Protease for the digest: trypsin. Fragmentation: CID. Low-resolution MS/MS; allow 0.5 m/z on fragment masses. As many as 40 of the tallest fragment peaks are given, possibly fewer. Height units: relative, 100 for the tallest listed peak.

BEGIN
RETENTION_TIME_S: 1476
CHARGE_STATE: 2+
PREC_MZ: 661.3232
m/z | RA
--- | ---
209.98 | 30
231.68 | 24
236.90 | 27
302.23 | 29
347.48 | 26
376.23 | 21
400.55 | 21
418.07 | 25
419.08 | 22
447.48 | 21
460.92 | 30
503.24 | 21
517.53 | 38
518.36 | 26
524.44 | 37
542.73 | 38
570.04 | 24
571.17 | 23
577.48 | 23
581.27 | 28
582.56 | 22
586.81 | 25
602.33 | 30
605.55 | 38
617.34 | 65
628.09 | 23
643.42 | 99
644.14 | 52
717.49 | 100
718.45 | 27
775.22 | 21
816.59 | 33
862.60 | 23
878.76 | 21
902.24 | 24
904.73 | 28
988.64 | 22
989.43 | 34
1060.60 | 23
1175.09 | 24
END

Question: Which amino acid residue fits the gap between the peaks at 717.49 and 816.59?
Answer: Taking the difference yields 99.10, in agreement with valine (V), residue mass 99.07.

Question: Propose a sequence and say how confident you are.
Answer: SFVDGVAEGIGDR (high, 99%)

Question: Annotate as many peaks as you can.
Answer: 347.48 y3; 517.53 y5; 577.48 a6; 605.55 b6; 717.49 y7; 718.45 y7 M+1; 816.59 y8; 862.60 b9; 988.64 y10

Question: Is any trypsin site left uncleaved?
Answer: No missed cleavages.

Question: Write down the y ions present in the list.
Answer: y3, y5, y7, y8 and y10.